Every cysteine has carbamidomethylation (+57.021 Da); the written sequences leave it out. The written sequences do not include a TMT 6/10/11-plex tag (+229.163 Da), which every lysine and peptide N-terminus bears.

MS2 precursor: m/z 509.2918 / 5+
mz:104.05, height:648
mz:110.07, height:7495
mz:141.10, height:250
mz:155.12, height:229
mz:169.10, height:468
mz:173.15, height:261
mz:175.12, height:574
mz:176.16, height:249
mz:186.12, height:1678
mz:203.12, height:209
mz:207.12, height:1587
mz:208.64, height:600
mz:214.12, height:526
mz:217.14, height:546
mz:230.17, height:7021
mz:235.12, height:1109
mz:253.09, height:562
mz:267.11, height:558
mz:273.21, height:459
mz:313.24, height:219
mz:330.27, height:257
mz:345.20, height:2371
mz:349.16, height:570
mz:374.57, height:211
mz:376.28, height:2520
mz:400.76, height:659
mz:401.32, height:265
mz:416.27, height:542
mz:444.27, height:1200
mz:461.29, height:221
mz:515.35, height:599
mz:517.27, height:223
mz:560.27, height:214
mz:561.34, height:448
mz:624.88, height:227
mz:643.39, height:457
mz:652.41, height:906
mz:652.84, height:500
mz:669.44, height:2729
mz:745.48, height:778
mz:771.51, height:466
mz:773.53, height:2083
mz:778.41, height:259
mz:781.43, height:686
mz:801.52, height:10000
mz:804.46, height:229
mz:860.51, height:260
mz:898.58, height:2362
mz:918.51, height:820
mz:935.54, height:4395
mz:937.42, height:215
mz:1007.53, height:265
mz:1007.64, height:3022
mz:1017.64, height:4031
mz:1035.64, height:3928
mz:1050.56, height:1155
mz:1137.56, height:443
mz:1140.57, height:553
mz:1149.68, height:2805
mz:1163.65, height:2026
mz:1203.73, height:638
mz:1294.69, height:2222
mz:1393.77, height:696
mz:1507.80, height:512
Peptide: DVKPHNVMIDHEHRK, probability 99%
Formula: C103[13C]12H187N30[15N]3O29S
Theoretical neutral mass: 2541.4207 Da
Mass error: +0.8 ppm
Cleavages seen: 12 of 14
Observed mass: 2541.423 Da
Assigned peaks: 376.28 = y1+; 669.44 = y3+; 935.54 = y5+; 1050.56 = y6+; 1163.65 = y7+; 1294.69 = y8+; 1393.77 = y9+; 1507.80 = y10+; 345.20 = b1+; 444.27 = b2+; 801.52 = b3+; 898.58 = b4+; 1035.64 = b5+; 1149.68 = b6+; 624.88 = b7++; 804.46 = b10++; 515.35 = y2-NH3+; 652.41 = y3-NH3+; 918.51 = y5-NH3+; 517.27 = y6-NH3++; 416.27 = a2+; 773.53 = a3+; 1007.64 = a5+; 186.12 = internal-NV-CO; 207.12 = internal-PH-CO; 214.12 = internal-NV; 235.12 = internal-PH; 253.09 = internal-DH; 267.11 = internal-HE; 349.16 = internal-PHN; 560.27 = internal-HEHR; 104.05 = imm M; 110.07 = imm H; 230.17 = whole tag

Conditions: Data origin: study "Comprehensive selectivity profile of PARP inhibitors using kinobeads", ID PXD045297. The sample comes from Homo sapiens. The sample: material: lysate mix of HEK293, K-562, HepG2 cells and placenta; method: kinobeads pull-down, TMT labelled. Protein digestion was performed with trypsin.